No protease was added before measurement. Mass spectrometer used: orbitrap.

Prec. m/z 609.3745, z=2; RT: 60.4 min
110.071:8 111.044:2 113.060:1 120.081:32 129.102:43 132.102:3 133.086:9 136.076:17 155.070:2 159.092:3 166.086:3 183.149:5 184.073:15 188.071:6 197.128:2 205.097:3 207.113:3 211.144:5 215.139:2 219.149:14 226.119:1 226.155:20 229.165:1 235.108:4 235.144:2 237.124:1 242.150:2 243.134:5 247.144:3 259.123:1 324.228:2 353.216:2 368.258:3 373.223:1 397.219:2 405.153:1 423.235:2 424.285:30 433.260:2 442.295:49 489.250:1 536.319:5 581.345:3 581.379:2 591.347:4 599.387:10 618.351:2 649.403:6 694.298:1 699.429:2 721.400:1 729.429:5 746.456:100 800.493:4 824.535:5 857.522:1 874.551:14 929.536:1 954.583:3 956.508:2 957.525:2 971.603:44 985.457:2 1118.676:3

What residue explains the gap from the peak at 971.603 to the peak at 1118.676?
They sit 147.073 apart, and that matches phenylalanine (F) (residue mass 147.068).

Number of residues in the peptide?
10 residues long.

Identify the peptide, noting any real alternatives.
VFPKPLITRF
Confidence: near certain

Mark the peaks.
120.08: F immonium; 166.09: y_1; 183.15: internal PL-CO; 197.13: internal IT-H2O; 211.14: internal PL; 215.14: internal IT; 219.15: a_2; 226.16: internal PK; 247.14: b_2; 324.23: internal PLI; 373.22: internal FPK; 423.24: y_3; 536.32: y_4; 581.38: internal PLITR; 649.40: y_5; 729.43: y_6-NH3; 746.46: y_6; 857.52: y_7-NH3; 874.55: y_7; 954.58: y_8-NH3; 971.60: y_8; 1118.68: y_9

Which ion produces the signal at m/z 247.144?
The peak at m/z 247.144 comes from b_2, that is, the first 2 residues (VF), charge 1+.

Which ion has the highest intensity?
m/z 746.456 is due to y_6, that is, the last 6 residues (PLITRF), charge 1+.

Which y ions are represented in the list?
y1, y3, y4, y5, y6, y7, y8 and y9.

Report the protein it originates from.
Neuropilin-1 (NRP1, O14786), residues 394 to 403.